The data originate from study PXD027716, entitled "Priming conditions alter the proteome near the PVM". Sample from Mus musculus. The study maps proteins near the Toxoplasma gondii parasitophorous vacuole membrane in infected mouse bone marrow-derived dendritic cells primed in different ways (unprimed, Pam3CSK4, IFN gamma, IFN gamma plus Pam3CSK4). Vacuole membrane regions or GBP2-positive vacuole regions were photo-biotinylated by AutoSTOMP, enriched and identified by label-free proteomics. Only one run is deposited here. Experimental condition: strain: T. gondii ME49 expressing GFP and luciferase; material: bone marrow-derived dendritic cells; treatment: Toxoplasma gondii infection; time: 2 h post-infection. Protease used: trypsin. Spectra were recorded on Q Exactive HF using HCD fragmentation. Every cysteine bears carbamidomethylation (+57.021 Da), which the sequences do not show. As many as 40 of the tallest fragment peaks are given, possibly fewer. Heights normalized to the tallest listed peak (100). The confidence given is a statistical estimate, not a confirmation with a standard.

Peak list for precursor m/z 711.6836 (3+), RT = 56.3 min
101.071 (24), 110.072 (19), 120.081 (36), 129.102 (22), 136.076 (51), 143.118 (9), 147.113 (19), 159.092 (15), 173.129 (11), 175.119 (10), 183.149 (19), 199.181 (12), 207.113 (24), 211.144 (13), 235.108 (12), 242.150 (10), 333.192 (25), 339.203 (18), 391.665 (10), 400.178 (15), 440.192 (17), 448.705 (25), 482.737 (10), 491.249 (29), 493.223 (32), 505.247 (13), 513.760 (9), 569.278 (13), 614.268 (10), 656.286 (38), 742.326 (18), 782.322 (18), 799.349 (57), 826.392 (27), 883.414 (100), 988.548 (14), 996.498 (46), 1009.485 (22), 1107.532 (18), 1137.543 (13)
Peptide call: FGSHANQGPLQLGGIYCWK (almost certain, 99%)
Molecular formula: C97H141N27O26S
Calculated mass: 2132.0262 Da
Bond coverage: 12 of 18
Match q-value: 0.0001
Source protein: Interferon-induced very large GTPase 1 (Gvin1, Q80SU7)
Protein's organism: Mus musculus
Neutral mass: 2132.029 Da
Order taken from the database: F1-N6, G14-I15
Peak identities: Imm-Q 101.071, Imm-H 110.072, Imm-F 120.081, y1-H2O 129.102, Imm-Y 136.076, y1 147.113, Imm-W 159.092, int(PL-CO) 183.149, int(PL) 211.144, int(LQ) 242.150, y2 333.192, int(PLQ) 339.203, b8-NH3^2+ 391.665, b8^2+ 400.178, b9-NH3^2+ 440.192, b9^2+ 448.705, y3 493.223, b10^2+ 505.247, b11^2+ 569.278, b6 614.268, y4 656.286, b7 742.326, b8-NH3 782.322, b8 799.349, y6 826.392, y7 883.414, y8 996.498, b10 1009.485, y9-NH3 1107.532, b11 1137.543